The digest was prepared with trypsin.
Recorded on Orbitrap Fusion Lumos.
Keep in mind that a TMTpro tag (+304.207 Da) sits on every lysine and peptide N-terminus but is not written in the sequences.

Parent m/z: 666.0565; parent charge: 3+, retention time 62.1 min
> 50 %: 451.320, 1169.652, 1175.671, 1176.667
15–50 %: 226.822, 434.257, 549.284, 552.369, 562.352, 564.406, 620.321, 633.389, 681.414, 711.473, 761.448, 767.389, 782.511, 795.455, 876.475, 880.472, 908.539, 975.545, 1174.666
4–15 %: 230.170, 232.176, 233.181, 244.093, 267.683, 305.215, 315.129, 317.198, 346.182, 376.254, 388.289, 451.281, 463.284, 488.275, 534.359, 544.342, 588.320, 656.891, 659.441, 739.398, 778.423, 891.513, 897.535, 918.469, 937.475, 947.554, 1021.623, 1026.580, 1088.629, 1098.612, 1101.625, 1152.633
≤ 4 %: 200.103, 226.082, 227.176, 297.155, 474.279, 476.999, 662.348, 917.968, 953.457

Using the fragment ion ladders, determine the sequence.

The precursor at m/z 666.0565 with charge 3+ has a neutral mass of 1995.148 Da.

y ions, from the C-terminus, starting at water plus a proton (19.018):
y1 451.320: +432.302 = K(+304.21)
y2 552.369: +101.049 = T
y3 681.414: +129.045 = E
y4 795.455: +114.041 = N
y5 908.539: +113.084 = L/I
y6 1021.623: +113.084 = L/I
Remainder from the last y ion to MH+: 974.53 = an unresolved gap

Take a proton (1.007) as the start and read the b series from the N-terminus:
b1 376.254: +375.247 = A with the terminal +304.21
b2 463.284: +87.030 = S
b3 562.352: +99.068 = V
b4 633.389: +71.037 = A
b5 761.448: +128.059 = Q
b6 876.475: +115.027 = tentatively D
b7 975.545: +99.070 = V
b8 1088.629: +113.084 = L/I

That gives ASVAQ<115.027>VLLNETK; these steps do not settle the rest. I and L are not distinguished.

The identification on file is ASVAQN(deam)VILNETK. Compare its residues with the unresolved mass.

Gap 115.027 -> N(deam) (115.027)
The whole peptide comes to 1995.150 Da, against 1995.148 measured.

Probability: 0.98
Explained peaks: y1 = 451.320; y2 = 552.369; y3 = 681.414; y4 = 795.455; y5 = 908.539; y6 = 1021.623; b1 = 376.254; b2 = 463.284; b3 = 562.352; b4 = 633.389; b5 = 761.448; b6 = 876.475; b7 = 975.545; b8 = 1088.629; y2-H2O^2 = 267.683; y4-NH3 = 778.423; y5-NH3 = 891.513; b3-H2O = 544.342; a3 = 534.359; a7 = 947.554; int(AQN(deam)) = 315.129; cleaved tag = 305.215